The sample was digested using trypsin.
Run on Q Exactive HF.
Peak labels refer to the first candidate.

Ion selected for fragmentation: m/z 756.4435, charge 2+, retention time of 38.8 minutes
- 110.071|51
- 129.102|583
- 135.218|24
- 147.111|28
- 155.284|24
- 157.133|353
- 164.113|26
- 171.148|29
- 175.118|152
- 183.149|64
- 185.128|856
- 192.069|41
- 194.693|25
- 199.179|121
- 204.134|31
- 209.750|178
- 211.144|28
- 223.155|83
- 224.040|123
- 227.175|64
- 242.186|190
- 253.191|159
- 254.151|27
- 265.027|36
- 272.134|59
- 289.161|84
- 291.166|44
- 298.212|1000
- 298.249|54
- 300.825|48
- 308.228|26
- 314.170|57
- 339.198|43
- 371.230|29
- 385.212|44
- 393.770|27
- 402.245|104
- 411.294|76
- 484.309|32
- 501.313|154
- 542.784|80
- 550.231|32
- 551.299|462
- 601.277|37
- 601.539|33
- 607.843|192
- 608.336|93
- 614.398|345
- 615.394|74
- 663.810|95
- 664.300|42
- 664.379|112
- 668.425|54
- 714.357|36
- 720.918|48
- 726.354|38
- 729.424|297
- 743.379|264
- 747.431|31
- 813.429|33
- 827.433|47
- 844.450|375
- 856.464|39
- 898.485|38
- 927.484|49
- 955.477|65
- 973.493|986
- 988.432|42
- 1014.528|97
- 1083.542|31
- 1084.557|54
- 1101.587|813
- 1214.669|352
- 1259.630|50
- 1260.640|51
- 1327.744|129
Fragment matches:
ion	m/z
y1 +R	175.118
y2 +N	289.161
y3 +I	402.245
y4 +V	501.313
y5 +I	614.398
y6 +D	729.424
y7 +D	844.450
y8 +E	973.493
y9 +K	1101.587
y9++	551.299
y10 +L	1214.669
y10++	607.843
y11 +L	1327.744
y11++	664.379
y12++ +L	720.918
b2 +AL	185.128
b3 +L	298.212
b4 +L	411.294
b8	898.485
y2-NH3	272.134
y8-H2O	955.477
y9-NH3	1084.557
y9-NH3++	542.784
a2	157.133
p-H2O++	747.431
int LL-CO	199.179
int LL	227.175
int LK	242.186
int LKE	371.230
int LLKE	484.309
Putative IDs:
1. ALLLKEDDIVINR (confidence 99%)
PTMs: none
Error: +0.4 ppm
Cleavages seen: 12 of 12
Order not shown by the fragments: none
Likely interfering peptide: VVDALSALPGANQTR/2 at m/z 756.41, with b3 314.170, y7 743.379, y8 856.464, y10 1014.528